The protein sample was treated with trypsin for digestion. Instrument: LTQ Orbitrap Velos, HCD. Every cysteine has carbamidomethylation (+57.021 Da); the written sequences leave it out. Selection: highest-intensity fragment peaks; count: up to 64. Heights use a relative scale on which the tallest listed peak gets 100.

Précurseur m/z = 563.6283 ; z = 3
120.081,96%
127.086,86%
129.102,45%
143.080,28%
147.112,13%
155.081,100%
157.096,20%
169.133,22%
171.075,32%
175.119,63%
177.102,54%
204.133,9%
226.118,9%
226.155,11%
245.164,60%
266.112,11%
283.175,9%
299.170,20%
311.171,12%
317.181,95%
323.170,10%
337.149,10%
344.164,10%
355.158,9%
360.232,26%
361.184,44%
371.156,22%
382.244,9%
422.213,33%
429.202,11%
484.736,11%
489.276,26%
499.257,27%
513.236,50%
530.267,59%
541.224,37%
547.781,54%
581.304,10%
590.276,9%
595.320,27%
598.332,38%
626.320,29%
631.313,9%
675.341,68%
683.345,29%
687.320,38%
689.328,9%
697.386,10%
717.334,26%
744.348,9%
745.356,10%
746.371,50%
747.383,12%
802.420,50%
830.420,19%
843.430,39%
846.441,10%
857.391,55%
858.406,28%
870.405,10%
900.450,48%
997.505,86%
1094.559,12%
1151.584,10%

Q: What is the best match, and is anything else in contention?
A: GPVGVQGPPGPAGEEGKR
Assignment confidence: 99%

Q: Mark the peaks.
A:
| m/z | ion |
|---|---|
| 127.086 | a2 |
| 155.081 | b2 |
| 175.119 | y1 |
| 226.118 | internal-GPA |
| 226.155 | a3 |
| 283.175 | a4 |
| 311.171 | b4 |
| 323.170 | internal-PGPA |
| 355.158 | internal-PAGE |
| 360.232 | y3 |
| 422.213 | y8^2 |
| 489.276 | y4 |
| 499.257 | y10^2 |
| 541.224 | internal-PAGEEG |
| 547.781 | y11^2 |
| 595.320 | b7 |
| 631.313 | y13-H2O^2 |
| 675.341 | y6 |
| 746.371 | y7 |
| 747.383 | y7 13C |
| 843.430 | y8 |
| 846.441 | b10 |
| 900.450 | y9 |
| 997.505 | y10 |
| 1094.559 | y11 |
| 1151.584 | y12 |

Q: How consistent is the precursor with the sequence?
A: With a calculated m/z of 563.6287, the error comes to -0.7 ppm.

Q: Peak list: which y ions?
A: y1, y3, y4, y6, y7, y8, y9, y10, y11 and y12.

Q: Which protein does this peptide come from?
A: Collagen alpha-1(I) chain (COL1A1, P02452), residues 452 to 469.